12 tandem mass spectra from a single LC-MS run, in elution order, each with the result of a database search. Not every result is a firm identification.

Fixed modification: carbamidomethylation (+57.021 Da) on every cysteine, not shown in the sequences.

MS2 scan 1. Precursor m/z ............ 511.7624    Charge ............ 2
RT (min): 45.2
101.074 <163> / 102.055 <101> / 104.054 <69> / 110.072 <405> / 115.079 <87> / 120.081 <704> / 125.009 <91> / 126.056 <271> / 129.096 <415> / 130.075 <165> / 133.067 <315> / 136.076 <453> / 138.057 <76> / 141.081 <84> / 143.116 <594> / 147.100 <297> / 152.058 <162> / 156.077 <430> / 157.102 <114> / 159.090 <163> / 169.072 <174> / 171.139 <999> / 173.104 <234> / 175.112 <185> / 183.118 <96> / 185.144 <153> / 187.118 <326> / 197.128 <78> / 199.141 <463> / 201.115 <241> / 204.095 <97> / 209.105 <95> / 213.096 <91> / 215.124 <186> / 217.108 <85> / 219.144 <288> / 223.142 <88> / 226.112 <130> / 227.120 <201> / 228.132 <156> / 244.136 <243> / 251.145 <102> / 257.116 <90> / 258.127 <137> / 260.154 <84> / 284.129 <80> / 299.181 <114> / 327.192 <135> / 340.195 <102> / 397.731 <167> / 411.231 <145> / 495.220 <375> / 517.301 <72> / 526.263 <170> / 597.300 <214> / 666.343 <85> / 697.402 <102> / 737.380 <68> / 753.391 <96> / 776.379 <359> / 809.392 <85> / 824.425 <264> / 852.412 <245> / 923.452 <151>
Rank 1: VFGSDLQEK
Probability: 0.45
Other contenders: none
Measured neutral mass: 1021.510 Da
Fragment matches: 517.301 (y4), 776.379 (y7), 923.452 (y8), 102.055 (immonium E), 120.081 (immonium F)

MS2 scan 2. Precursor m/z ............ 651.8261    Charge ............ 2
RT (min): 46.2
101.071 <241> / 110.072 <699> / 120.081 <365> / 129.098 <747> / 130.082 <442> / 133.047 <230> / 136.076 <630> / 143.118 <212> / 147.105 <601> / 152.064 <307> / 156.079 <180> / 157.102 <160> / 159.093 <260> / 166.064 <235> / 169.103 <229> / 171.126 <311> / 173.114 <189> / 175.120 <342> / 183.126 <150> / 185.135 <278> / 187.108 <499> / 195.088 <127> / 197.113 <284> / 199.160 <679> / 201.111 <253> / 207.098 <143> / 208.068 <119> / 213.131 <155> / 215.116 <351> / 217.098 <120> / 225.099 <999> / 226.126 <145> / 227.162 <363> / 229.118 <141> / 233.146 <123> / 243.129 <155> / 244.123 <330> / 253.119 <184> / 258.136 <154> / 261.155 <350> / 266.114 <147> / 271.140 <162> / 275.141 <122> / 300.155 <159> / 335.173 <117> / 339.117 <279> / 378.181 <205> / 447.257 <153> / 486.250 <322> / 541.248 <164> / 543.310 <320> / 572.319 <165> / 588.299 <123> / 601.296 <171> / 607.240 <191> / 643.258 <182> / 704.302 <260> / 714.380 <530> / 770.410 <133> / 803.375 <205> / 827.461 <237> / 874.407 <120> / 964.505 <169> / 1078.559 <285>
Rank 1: SHNFQLESVNK
Probability: 0.35
Other contenders: none
Measured neutral mass: 1301.638 Da
Fragment matches: 261.155 (y2), 447.257 (y4), 964.505 (y8), 1078.559 (y9), 225.099 (b2), 101.071 (immonium Q), 110.072 (immonium H), 120.081 (immonium F)

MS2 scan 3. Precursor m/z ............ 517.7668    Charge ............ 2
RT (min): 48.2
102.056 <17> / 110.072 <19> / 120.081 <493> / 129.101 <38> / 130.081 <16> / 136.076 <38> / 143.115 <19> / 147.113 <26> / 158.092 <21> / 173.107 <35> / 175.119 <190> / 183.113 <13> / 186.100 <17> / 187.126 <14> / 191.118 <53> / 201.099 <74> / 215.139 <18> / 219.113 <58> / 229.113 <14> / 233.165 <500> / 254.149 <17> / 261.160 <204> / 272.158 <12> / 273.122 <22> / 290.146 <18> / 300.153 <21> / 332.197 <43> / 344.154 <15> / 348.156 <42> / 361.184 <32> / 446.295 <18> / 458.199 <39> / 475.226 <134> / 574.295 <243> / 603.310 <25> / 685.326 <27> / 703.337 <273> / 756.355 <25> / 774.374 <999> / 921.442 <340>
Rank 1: IFAEVNADR
Probability: 0.99
Other contenders: none
Elemental formula: C45H71N13O15; Backbone bonds with an ion: 8 of 8; Measured neutral mass: 1033.519 Da; Residues whose order the peaks leave open: none
Fragment matches: 175.119 (y1), 290.146 (y2), 361.184 (y3), 475.226 (y4), 574.295 (y5), 703.337 (y6), 774.374 (y7), 921.442 (y8), 261.160 (b2), 332.197 (b3), 158.092 (y1-NH3), 273.122 (y2-NH3), 344.154 (y3-NH3), 458.199 (y4-NH3), 229.113 (y4-H2O²⁺), 685.326 (y6-H2O), 233.165 (a2), 191.118 (internal FA-CO), 219.113 (internal FA), 348.156 (internal FAE), 102.056 (immonium E), 120.081 (immonium F)

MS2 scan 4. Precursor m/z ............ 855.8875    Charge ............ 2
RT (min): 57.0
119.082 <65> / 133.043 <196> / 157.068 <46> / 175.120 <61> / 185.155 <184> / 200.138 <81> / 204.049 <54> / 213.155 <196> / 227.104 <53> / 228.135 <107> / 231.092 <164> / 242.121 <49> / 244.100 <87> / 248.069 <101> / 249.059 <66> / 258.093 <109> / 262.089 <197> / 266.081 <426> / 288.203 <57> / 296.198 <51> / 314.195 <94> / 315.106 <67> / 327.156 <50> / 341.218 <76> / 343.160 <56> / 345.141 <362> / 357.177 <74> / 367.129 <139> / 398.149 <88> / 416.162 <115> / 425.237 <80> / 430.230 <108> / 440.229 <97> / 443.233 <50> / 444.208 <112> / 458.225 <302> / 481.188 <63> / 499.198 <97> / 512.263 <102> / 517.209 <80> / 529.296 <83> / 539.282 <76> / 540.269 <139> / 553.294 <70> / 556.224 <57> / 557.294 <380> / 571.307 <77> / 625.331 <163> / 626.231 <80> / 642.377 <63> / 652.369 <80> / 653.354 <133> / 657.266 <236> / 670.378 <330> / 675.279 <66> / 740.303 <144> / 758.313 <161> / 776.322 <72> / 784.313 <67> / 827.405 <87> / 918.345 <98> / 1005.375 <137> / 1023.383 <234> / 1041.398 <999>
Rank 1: IVTENIPCGTTGTTCS
Probability: 0.90
Other contenders: none
Elemental formula: C68H115N19O28S2; Backbone bonds with an ion: 5 of 15; Measured neutral mass: 1709.760 Da; Residues whose order the peaks leave open: I1-N5, P7-C8, G9-T13, C15-S16
Fragment matches: 266.081 (y2), 367.129 (y3), 784.313 (y8), 1041.398 (y10), 557.294 (b5), 670.378 (b6), 248.069 (y2-H2O), 1023.383 (y10-H2O), 296.198 (b3-H2O), 425.237 (b4-H2O), 539.282 (b5-H2O), 540.269 (b5-NH3), 652.369 (b6-H2O), 653.354 (b6-NH3), 529.296 (a5), 345.141 (internal TEN), 357.177 (internal ENI), 416.162 (internal PCGT), 444.208 (internal VTEN), 458.225 (internal TENI), 517.209 (internal PCGTT), 133.043 (immonium C(cam))

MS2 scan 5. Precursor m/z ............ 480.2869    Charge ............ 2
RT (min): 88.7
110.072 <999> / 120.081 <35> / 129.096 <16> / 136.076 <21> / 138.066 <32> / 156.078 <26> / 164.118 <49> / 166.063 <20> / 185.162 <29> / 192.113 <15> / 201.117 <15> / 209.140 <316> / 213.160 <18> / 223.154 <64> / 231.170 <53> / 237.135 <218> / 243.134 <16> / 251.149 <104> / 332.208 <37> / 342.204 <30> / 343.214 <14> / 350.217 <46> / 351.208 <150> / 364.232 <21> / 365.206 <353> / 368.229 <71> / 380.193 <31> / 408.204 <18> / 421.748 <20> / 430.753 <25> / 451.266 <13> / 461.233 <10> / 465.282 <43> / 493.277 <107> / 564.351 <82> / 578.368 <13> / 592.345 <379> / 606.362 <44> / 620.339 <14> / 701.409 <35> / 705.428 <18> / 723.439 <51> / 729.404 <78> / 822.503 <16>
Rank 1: HVIEIHIV
Probability: 0.99
Other contenders: none
Elemental formula: C45H74N12O11; Backbone bonds with an ion: 6 of 7; Measured neutral mass: 958.559 Da; Residues whose order the peaks leave open: E4-I5
Fragment matches: 231.170 (y2), 368.229 (y3), 723.439 (y6), 822.503 (y7), 237.135 (b2), 350.217 (b3), 592.345 (b5), 729.404 (b6), 365.206 (b6²⁺), 421.748 (b7²⁺), 213.160 (y2-H2O), 705.428 (y6-H2O), 332.208 (b3-H2O), 209.140 (a2), 564.351 (a5), 701.409 (a6), 223.154 (internal IH-CO), 243.134 (internal IE), 251.149 (internal IH), 342.204 (internal VIE), 364.232 (internal IHI), 380.193 (internal EIH), 493.277 (internal IEIH), 110.072 (immonium H)

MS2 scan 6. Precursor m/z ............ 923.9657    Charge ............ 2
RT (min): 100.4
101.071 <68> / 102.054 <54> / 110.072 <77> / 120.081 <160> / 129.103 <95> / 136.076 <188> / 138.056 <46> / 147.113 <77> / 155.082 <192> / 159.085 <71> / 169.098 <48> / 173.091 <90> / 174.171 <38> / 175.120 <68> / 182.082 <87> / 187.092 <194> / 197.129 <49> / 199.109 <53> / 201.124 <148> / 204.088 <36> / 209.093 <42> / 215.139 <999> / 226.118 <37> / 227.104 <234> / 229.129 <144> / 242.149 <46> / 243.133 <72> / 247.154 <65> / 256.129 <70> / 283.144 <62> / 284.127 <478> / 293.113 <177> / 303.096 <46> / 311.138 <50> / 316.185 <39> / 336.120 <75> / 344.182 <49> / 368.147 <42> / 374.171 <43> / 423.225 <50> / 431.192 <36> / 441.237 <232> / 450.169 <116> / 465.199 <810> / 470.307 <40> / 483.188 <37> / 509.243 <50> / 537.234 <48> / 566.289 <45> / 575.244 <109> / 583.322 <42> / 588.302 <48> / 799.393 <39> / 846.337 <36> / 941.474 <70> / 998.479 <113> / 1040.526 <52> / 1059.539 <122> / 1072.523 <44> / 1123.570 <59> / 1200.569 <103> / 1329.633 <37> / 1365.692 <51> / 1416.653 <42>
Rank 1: LGALGGNTQEVTLQPGEY
Probability: 0.90
Other contenders: none
Elemental formula: C80H127N21O29; Backbone bonds with an ion: 7 of 17; Measured neutral mass: 1845.917 Da; Residues whose order the peaks leave open: L1-A3, L4-N7, T8-E10, T12-Q14, G16-E17
Fragment matches: 182.082 (y1), 368.147 (y3), 465.199 (y4), 242.149 (b3), 583.322 (b7), 941.474 (b10), 1040.526 (b11), 293.113 (y2-H2O), 575.244 (y5-H2O), 566.289 (b7-NH3), 1123.570 (b12-H2O), 1365.692 (b14-NH3), 283.144 (internal QPG), 284.127 (internal PGE), 101.071 (immonium Q), 102.054 (immonium E), 136.076 (immonium Y)

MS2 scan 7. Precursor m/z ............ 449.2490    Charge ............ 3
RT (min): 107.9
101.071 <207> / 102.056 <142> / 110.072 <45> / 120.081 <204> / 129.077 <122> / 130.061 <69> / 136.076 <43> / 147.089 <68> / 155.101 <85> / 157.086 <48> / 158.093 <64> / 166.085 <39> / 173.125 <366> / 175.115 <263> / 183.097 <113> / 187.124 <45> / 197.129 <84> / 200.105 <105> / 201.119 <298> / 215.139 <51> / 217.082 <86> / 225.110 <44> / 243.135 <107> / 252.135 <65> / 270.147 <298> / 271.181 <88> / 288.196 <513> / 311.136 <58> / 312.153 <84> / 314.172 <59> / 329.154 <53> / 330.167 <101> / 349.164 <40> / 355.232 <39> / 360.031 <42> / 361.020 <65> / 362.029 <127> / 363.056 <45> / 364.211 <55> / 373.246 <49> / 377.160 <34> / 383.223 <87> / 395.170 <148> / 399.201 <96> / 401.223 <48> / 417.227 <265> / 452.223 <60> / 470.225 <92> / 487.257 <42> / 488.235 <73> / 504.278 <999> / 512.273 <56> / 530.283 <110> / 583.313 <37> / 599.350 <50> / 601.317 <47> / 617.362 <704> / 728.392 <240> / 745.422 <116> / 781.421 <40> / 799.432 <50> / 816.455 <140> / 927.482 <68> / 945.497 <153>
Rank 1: ISSIEAQLSELR
Probability: 0.90
Other contenders: none
Elemental formula: C57H100N16O21; Backbone bonds with an ion: 5 of 11; Measured neutral mass: 1344.725 Da; Residues whose order the peaks leave open: I1-I4, S9-R12
Fragment matches: 504.278 (y4), 617.362 (y5), 745.422 (y6), 816.455 (y7), 945.497 (y8), 530.283 (b5), 601.317 (b6), 158.093 (y1-NH3), 487.257 (y4-NH3), 599.350 (y5-H2O), 728.392 (y6-NH3), 364.211 (y6-H2O²⁺), 799.432 (y7-NH3), 927.482 (y8-H2O), 270.147 (b3-H2O), 512.273 (b5-H2O), 583.313 (b6-H2O), 200.105 (internal AQ), 215.139 (internal IE-CO), 217.082 (internal SE), 243.135 (internal IE), 314.172 (internal IEA), 330.167 (internal SIE), 101.071 (immonium Q), 102.056 (immonium E)

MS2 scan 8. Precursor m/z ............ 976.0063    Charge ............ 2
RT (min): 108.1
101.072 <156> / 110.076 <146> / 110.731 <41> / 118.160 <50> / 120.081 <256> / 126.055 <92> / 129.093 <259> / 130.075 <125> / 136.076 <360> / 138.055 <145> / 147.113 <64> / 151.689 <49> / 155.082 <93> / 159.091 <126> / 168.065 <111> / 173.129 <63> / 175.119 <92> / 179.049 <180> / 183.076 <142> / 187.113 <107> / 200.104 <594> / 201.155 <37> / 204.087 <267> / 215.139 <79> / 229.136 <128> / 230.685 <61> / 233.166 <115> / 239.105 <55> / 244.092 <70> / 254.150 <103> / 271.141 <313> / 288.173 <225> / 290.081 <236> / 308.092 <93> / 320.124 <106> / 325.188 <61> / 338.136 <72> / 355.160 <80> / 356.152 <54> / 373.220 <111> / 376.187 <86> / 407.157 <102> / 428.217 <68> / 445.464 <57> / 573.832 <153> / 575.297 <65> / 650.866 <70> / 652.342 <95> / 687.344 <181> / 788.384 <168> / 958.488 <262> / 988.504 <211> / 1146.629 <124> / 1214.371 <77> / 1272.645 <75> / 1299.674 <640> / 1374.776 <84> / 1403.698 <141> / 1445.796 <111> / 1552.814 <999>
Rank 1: AQAQPGVPLRELGQVVEC
Probability: 0.90
Other contenders: none
Elemental formula: C83H139N25O27S; Backbone bonds with an ion: 8 of 17; Measured neutral mass: 1949.998 Da; Residues whose order the peaks leave open: A1-Q2, P5-V7, P8-Q14
Fragment matches: 179.049 (y1), 308.092 (y2), 407.157 (y3), 1299.674 (y11), 1552.814 (y14), 200.104 (b2), 271.141 (b3), 652.342 (b7), 1445.796 (b14), 290.081 (y2-H2O), 183.076 (b2-NH3), 254.150 (internal PGV), 428.217 (internal ELGQ), 101.072 (immonium Q)

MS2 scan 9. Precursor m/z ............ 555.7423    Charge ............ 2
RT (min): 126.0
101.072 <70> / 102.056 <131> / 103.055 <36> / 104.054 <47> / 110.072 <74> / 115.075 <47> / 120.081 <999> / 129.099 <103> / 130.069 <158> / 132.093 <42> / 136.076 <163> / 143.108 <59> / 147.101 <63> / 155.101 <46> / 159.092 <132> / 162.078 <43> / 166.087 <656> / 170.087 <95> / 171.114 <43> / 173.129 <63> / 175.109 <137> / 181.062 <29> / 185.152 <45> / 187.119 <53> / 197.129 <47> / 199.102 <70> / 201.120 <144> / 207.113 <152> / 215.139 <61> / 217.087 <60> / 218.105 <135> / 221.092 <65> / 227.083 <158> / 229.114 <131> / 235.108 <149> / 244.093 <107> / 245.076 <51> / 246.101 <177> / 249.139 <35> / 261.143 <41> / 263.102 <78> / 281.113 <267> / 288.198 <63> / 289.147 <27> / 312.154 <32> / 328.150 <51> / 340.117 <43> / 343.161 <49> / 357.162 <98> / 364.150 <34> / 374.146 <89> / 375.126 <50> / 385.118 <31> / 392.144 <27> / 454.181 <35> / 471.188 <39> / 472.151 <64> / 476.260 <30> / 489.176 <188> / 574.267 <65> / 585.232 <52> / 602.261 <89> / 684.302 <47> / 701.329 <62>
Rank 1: NMQDLVEDF
Probability: 0.99
Other contenders: none
Elemental formula: C47H71N11O18S; Backbone bonds with an ion: 6 of 8; Measured neutral mass: 1109.470 Da; Residues whose order the peaks leave open: N1-Q3
Fragment matches: 166.087 (y1), 281.113 (y2), 374.146 (b3), 489.176 (b4), 602.261 (b5), 701.329 (b6), 263.102 (y2-H2O), 392.144 (y3-H2O), 472.151 (b4-NH3), 585.232 (b5-NH3), 684.302 (b6-NH3), 574.267 (a5), 244.093 (internal QD), 245.076 (internal ED), 101.072 (immonium Q), 102.056 (immonium E), 104.054 (immonium M), 120.081 (immonium F)

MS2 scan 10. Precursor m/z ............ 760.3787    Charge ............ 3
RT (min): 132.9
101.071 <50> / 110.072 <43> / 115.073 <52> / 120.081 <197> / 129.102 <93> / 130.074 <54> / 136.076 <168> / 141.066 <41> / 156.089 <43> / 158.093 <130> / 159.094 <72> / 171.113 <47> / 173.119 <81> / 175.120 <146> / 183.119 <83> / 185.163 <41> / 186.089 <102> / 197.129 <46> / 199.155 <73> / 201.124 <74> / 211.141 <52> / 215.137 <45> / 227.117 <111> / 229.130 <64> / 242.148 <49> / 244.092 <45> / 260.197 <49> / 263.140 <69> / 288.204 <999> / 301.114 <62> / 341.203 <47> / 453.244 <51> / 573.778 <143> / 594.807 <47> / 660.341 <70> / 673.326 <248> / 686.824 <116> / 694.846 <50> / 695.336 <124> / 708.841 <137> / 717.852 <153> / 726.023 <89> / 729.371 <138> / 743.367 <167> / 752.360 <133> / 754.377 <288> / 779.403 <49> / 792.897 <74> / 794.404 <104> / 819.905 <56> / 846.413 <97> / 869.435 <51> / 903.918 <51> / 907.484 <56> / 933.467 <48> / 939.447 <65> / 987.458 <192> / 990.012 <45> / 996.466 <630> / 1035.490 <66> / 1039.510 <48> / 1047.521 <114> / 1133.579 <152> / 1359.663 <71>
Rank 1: NADLQVLKPEPELVYEDLR and a calcium ion in place of two protons (+37.947 Da), position not fixed by the fragments
Probability: 0.90
Other contenders: none
Measured neutral mass: 2278.114 Da
Fragment matches: 175.120 (y1), 288.204 (y2), 695.336 (y5), 794.404 (y6), 907.484 (y7), 1133.579 (y9), 819.905 (y13²⁺), 869.435 (y14²⁺), 933.467 (y15²⁺), 990.012 (y16²⁺), 660.341 (y16³⁺), 1047.521 (y17²⁺), 186.089 (b2), 301.114 (b3), 573.778 (b10²⁺), 686.824 (b12²⁺), 743.367 (b13²⁺), 792.897 (b14²⁺), 996.466 (b17²⁺), 987.458 (b17-H2O²⁺), 158.093 (a2), 754.377 (precursor-H2O³⁺), 242.148 (internal LQ), 263.140 (internal VY), 101.071 (immonium Q), 136.076 (immonium Y)

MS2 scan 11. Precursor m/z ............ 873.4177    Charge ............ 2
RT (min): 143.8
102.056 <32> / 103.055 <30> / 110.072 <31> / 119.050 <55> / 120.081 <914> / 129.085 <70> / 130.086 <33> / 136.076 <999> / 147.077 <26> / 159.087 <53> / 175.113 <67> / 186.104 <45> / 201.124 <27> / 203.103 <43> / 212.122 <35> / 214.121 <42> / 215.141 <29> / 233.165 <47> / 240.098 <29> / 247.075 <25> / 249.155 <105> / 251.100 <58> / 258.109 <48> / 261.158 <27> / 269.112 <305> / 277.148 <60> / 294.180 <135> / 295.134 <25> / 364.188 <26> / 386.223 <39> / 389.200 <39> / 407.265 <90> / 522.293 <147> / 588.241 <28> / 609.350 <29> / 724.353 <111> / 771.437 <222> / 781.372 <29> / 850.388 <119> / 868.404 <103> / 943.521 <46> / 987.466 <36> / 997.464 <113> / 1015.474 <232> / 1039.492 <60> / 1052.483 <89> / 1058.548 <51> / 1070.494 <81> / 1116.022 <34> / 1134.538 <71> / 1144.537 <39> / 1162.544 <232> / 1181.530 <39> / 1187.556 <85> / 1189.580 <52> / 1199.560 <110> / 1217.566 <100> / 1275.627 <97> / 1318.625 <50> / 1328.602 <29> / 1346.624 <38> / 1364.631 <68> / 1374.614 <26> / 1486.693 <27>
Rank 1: TTPPVLDSDGSFFLYS
Probability: 0.90
Other contenders: none
Elemental formula: C81H116N16O27; Backbone bonds with an ion: 6 of 15; Measured neutral mass: 1744.821 Da; Residues whose order the peaks leave open: P3-L6, D7-S11, Y15-S16
Fragment matches: 269.112 (y2), 203.103 (b2), 609.350 (b6), 1070.494 (b11), 1217.566 (b12), 1364.631 (b13), 251.100 (y2-H2O), 364.188 (y3-H2O), 1052.483 (b11-H2O), 1199.560 (b12-H2O), 1346.624 (b13-H2O), 233.165 (internal FL-CO), 261.158 (internal FL), 294.180 (internal PPV), 407.265 (internal PPVL), 522.293 (internal PPVLD), 120.081 (immonium F), 136.076 (immonium Y)

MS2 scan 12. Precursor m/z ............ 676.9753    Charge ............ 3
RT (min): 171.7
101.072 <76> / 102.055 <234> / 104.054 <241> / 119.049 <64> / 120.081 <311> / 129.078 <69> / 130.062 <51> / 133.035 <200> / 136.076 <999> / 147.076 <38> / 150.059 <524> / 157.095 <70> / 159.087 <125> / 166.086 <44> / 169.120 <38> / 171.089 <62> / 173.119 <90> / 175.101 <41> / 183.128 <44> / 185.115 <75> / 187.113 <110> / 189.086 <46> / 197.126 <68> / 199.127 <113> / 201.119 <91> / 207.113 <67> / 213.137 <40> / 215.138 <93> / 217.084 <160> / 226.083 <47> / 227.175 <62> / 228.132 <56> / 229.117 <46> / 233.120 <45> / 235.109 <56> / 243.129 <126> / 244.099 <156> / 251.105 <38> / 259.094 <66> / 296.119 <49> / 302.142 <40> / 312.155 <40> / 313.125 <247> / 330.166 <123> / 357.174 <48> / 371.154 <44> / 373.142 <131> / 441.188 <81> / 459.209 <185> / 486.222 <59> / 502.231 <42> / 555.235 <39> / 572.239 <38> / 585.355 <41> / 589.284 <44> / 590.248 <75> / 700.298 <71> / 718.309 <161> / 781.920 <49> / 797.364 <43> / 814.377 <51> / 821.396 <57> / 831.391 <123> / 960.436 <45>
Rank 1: TDLEMQIESLNEELAYM
Probability: 0.99
Other contenders: none
Elemental formula: C86H137N19O33S2; Backbone bonds with an ion: 9 of 16; Measured neutral mass: 2027.904 Da; Residues whose order the peaks leave open: T1-D2, S9-A15
Fragment matches: 150.059 (y1), 313.125 (y2), 217.084 (b2), 330.166 (b3), 459.209 (b4), 590.248 (b5), 718.309 (b6), 831.391 (b7), 960.436 (b8), 312.155 (b3-H2O), 572.239 (b5-H2O), 700.298 (b6-H2O), 189.086 (a2), 207.113 (internal AY-CO), 229.117 (internal DL), 235.109 (internal AY), 259.094 (internal EE), 486.222 (internal LNEE), 502.231 (internal LEMQ), 101.072 (immonium Q), 102.055 (immonium E), 104.054 (immonium M), 136.076 (immonium Y)

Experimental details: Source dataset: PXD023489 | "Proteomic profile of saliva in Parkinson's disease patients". Species sampled: Homo sapiens. Enzymatic digestion was performed using trypsin. Spectra from Q Exactive.